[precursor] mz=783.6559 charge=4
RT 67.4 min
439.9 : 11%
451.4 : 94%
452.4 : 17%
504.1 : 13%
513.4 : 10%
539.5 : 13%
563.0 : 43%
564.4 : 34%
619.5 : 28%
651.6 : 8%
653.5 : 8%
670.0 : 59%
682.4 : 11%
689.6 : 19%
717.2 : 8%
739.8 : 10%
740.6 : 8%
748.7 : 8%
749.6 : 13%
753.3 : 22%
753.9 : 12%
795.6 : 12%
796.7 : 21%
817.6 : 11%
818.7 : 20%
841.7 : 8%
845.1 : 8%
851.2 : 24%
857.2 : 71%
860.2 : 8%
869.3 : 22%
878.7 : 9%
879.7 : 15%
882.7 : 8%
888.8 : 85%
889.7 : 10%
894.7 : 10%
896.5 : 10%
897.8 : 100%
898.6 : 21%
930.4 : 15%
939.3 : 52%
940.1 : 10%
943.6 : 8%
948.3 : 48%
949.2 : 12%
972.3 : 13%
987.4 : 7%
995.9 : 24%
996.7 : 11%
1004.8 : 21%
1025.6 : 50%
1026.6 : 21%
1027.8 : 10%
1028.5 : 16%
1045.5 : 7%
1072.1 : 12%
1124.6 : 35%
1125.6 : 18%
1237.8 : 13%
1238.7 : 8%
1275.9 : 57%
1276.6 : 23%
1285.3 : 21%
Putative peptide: (itraq8)-DM(ox)DLTEVITGTLW(diox)NLSSHDSIK(itraq8)
Conf.: 75%
Lower-ranked matches: something unlisted (25%)
Observed mass: 3130.594 Da
Annotated peaks: 897.8 is y13++ | 451.4 is y1 | 670.0 is y15+++ or b9++ | 1275.9 is b20-H2O++ | 1025.6 is b6 | 948.3 is y14++ | 563.0 is b7++ | 1124.6 is b7 | 564.4 is y2 | 869.3 is y12++ | 1004.8 is y15++ | 1026.6 is b6 isotope | 818.7 is y11++ | 1125.6 is b7 isotope | 452.4 is y1 isotope | 1237.8 is b8 | 539.5 is y7++ or a2 | 795.6 is b4 | 682.4 is b3 | 896.5 is b5 | 651.6 is y3 | 1238.7 is b8 isotope | 860.2 is y12-H2O++

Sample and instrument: The sample was obtained from Rattus rattus. Recorded for this sample: material: INS-1E insulinoma cells; strain: INS-1E. Digested with trypsin. Acquisition details: instrument LTQ Orbitrap Velos, fragmentation CID. Expect fragment mass errors of up to 0.5 m/z.